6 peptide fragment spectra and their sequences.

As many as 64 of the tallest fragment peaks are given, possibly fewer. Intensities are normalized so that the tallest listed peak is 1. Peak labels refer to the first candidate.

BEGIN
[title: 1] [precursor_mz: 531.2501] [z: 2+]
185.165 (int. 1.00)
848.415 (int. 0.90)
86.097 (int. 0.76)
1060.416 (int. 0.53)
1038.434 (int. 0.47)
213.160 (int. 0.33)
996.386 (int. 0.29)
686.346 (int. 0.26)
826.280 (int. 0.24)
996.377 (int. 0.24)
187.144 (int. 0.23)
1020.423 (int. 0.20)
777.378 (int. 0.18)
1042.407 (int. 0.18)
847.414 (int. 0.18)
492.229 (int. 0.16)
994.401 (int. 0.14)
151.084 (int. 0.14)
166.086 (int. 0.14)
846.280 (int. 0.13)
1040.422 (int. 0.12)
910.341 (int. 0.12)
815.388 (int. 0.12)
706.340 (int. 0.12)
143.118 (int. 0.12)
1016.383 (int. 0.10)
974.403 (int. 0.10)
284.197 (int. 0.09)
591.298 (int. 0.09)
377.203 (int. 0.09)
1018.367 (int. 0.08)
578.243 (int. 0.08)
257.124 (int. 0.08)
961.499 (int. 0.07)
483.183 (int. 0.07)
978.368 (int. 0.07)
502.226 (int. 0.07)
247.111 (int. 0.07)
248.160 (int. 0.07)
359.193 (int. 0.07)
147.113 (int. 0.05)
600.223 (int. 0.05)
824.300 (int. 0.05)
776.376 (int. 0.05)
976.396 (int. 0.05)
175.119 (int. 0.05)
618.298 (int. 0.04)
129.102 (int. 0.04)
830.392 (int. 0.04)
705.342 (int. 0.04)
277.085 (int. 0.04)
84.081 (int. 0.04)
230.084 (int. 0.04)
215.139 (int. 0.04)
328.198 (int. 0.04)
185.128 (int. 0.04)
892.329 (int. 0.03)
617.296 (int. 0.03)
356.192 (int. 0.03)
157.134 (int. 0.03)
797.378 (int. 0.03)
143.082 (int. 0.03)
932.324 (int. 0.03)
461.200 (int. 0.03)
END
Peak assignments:
imm L/I: 86.097
y1+: 175.119
b2+: 247.111
y6+: 686.346
y7-H2O+: 797.378
y7+: 815.388
Proposed sequence: VM[Oxidation]EPGELDR - strong
Calculated monoisotopic mass: 1060.4859 Da
Matched intensity: 14%
Organism: Nitrososphaera viennensis
Observed mass: 1060.486 Da

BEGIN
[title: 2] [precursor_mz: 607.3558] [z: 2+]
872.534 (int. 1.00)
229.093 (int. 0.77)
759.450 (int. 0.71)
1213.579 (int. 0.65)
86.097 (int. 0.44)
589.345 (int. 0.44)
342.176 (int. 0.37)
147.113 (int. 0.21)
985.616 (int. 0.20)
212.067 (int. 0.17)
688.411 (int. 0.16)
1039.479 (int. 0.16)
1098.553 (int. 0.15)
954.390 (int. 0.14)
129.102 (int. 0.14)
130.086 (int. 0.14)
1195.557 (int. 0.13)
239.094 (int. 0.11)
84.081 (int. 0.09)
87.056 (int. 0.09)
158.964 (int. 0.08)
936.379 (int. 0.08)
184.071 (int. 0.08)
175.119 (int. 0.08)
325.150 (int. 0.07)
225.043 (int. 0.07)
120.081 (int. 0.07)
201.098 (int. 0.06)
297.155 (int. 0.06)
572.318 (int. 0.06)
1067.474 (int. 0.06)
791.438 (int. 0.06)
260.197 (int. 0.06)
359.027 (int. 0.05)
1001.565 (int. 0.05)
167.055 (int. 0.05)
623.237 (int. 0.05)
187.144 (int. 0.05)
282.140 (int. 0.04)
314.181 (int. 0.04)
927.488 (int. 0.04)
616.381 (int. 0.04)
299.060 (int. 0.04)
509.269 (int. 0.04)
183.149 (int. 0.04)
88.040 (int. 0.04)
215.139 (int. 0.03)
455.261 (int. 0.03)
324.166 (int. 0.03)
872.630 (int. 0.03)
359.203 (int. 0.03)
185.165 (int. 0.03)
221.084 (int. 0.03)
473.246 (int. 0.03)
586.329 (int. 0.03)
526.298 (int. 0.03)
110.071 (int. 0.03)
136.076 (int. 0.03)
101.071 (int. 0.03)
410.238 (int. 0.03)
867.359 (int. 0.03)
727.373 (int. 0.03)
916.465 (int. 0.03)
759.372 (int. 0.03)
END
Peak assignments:
imm L/I: 86.097
a1+: 87.056
imm F: 120.081
y1+: 175.119
a2+: 201.098
b2-NH3+: 212.067
b2+: 229.093
a3+: 314.181
b3-H2O+: 324.166
b3-NH3+: 325.150
b3+: 342.176
b4+: 455.261
b5-NH3+: 509.269
b5+: 526.298
y5-NH3+: 572.318
y5+: 589.345
y6+: 688.411
y7+: 759.450
y8+: 872.534
y9+: 985.616
Proposed sequence: NNIIAVPVFAR - very strong
Calculated monoisotopic mass: 1212.6979 Da
Matched intensity: 59%
Organism: Nitrososphaera viennensis
Observed mass: 1212.697 Da

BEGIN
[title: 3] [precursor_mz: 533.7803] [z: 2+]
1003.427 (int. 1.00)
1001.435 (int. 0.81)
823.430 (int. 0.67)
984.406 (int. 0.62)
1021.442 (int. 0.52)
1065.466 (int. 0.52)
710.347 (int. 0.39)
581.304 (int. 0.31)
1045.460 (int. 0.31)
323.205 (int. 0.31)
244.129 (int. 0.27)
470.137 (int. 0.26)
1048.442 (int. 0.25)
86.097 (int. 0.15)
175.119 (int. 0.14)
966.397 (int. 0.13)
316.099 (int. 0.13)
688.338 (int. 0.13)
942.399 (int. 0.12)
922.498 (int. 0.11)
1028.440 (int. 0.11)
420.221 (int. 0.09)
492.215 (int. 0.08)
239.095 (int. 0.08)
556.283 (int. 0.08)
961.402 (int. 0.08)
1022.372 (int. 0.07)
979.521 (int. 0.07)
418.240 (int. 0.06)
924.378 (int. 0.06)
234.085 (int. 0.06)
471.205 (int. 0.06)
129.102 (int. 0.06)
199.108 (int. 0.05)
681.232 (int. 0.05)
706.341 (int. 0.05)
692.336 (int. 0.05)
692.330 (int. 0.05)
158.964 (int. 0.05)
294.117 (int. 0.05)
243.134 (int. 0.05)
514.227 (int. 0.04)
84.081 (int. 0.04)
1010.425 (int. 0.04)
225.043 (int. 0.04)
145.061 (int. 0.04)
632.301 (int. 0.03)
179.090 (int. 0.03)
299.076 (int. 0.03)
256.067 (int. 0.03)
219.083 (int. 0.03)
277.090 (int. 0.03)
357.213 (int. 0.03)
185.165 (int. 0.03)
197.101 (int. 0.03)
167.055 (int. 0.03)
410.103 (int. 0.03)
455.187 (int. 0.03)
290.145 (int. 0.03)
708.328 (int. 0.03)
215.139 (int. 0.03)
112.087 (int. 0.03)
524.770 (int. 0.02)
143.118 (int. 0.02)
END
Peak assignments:
imm K-NH3: 84.081
imm L/I: 86.097
imm R-NH3: 112.087
b2+: 145.061
y1+: 175.119
b3+: 244.129
y2+: 290.145
b4+: 357.213
y3+: 418.240
p-H2O++: 524.770
y4+: 581.304
y5-H2O+: 692.336
y5+: 710.347
y6+: 823.430
y7+: 922.498
y8+: 979.521
Proposed sequence: SGVLEYKDR - very strong
Calculated monoisotopic mass: 1065.5455 Da
Matched intensity: 26%
Organism: Nitrososphaera viennensis
Observed mass: 1065.546 Da

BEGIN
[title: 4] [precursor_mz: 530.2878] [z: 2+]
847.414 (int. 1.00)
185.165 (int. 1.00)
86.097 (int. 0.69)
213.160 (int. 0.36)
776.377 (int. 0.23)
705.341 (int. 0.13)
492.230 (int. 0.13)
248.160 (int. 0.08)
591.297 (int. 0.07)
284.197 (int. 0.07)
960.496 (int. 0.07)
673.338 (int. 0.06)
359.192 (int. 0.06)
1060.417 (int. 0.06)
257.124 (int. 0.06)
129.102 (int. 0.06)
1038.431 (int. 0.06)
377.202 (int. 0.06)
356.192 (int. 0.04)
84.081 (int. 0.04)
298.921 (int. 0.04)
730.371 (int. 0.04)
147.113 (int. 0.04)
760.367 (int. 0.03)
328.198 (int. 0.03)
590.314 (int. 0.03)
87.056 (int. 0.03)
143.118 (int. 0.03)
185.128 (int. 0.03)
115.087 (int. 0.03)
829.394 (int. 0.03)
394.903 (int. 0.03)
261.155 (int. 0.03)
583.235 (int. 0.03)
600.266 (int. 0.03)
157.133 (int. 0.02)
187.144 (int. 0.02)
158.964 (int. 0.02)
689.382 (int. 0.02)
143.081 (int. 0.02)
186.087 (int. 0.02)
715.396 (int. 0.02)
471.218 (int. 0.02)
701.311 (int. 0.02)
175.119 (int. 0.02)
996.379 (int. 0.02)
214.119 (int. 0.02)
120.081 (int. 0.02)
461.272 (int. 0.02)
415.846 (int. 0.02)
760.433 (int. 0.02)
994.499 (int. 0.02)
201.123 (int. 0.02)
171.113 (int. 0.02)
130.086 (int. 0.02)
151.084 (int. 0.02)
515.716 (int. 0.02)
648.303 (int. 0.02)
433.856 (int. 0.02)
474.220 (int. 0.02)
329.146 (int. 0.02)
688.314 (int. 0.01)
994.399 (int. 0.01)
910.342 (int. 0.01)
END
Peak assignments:
imm K-NH3: 84.081
imm L/I: 86.097
imm N: 87.056
AA-CO internal: 115.087
y1-H2O+: 129.102
y1-NH3+: 130.086
AA internal: 143.081
y1+: 147.113
IA-CO internal: 157.133
IA internal: 185.128
a2+: 185.165
AN internal: 186.087
b2+: 213.160
NV internal: 214.119
y2+: 248.160
AAN internal: 257.124
b3+: 284.197
NVD internal: 329.146
AANV internal: 356.192
y3-H2O+: 359.192
y3+: 377.202
y4-H2O+: 474.220
y4+: 492.230
y5+: 591.297
y6-NH3+: 688.314
y6+: 705.341
y7+: 776.377
y8+: 847.414
y9+: 960.496
Proposed sequence: VIAANVDETK - very strong
Calculated monoisotopic mass: 1058.5608 Da
Matched intensity: 83%
Organism: Nitrososphaera viennensis
Observed mass: 1058.561 Da

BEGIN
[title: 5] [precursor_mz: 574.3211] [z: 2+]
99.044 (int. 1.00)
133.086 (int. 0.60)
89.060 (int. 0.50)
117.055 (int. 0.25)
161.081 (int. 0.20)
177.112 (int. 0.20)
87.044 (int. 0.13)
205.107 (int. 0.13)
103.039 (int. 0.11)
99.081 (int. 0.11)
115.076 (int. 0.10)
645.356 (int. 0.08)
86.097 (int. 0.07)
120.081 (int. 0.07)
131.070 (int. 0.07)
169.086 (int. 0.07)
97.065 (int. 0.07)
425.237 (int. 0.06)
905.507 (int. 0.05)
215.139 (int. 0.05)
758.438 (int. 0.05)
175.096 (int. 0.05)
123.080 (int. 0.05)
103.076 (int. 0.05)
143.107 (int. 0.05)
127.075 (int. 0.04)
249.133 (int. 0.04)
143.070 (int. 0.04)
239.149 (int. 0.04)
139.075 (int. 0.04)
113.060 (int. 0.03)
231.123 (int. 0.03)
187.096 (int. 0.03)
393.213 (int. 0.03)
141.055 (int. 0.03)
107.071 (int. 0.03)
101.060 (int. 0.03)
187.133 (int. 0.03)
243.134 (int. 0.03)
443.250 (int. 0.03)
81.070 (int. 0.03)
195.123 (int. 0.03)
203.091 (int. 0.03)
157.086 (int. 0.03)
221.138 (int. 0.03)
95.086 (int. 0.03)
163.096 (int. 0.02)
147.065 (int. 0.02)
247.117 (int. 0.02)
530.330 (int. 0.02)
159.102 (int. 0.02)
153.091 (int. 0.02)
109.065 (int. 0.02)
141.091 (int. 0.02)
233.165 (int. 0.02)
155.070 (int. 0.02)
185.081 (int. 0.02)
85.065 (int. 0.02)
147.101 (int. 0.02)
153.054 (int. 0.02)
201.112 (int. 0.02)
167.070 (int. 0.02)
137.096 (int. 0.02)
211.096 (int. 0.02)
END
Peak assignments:
imm L/I: 86.097
imm F: 120.081
a2+: 215.139
b2+: 243.134
y4+: 530.330
y5+: 645.356
y6+: 758.438
y7+: 905.507
Proposed sequence: ELFIDLLER - strong
Calculated monoisotopic mass: 1146.6285 Da
Matched intensity: 8%
Organism: Nitrososphaera viennensis
Observed mass: 1146.628 Da

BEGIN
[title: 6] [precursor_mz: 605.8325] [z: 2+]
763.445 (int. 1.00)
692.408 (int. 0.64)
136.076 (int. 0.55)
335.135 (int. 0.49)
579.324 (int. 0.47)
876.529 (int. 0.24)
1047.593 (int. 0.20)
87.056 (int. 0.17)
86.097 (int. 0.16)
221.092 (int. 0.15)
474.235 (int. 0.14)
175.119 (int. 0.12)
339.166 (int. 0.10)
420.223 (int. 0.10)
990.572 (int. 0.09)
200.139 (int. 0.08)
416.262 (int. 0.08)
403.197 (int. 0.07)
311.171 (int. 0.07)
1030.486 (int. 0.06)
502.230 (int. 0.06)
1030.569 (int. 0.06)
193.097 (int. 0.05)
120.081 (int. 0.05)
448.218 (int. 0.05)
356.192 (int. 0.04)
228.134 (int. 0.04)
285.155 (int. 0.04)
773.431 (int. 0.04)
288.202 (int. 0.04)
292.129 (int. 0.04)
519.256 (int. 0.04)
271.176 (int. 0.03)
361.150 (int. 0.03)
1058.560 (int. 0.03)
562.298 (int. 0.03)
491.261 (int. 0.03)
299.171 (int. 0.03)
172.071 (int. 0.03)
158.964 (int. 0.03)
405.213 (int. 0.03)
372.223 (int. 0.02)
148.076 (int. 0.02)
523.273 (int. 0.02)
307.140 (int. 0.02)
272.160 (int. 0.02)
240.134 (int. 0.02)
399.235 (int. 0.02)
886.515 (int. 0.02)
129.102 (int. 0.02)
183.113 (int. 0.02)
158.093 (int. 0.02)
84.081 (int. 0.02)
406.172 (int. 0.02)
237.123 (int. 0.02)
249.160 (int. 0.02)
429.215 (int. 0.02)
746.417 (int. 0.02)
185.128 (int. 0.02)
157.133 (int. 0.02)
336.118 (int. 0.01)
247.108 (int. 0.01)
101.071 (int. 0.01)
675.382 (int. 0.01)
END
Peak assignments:
imm L/I: 86.097
imm N: 87.056
imm Q: 101.071
imm Y: 136.076
LA-CO internal: 157.133
y1-NH3+: 158.093
GN internal: 172.071
y1+: 175.119
LA internal: 185.128
a2+: 193.097
NL-CO internal: 200.139
b2+: 221.092
NL internal: 228.134
y2-NH3+: 271.176
GNL internal: 285.155
y2+: 288.202
YQ internal: 292.129
NLA internal: 299.171
a3+: 307.140
b3+: 335.135
GNLA internal: 356.192
y3-NH3+: 399.235
IYQ internal: 405.213
y3+: 416.262
a4+: 420.223
b4+: 448.218
a5+: 491.261
b5-NH3+: 502.230
b5+: 519.256
y4-NH3+: 562.298
y4+: 579.324
y5-NH3+: 675.382
y5+: 692.408
y6-NH3+: 746.417
y6+: 763.445
y7+: 876.529
y8+: 990.572
y9-NH3+: 1030.569
y9+: 1047.593
Proposed sequence: YGNLAIYQIR - very strong
Calculated monoisotopic mass: 1209.6506 Da
Matched intensity: 86%
Organism: Nitrososphaera viennensis
Observed mass: 1209.650 Da

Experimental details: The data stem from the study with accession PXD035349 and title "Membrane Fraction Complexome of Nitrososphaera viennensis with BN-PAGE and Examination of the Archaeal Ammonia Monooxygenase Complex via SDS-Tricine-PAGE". In terms of species, the sample is from Nitrososphaera viennensis EN76. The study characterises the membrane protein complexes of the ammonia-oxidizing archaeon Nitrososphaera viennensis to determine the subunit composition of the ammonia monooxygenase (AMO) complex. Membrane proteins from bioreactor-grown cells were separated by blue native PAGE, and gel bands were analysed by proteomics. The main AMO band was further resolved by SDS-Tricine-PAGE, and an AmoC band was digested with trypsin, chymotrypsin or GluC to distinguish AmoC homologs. Protease used: trypsin. The spectra were recorded on Q Exactive HF. Processing: isotope clusters collapsed and converted to charge 1; other peaks left as measured.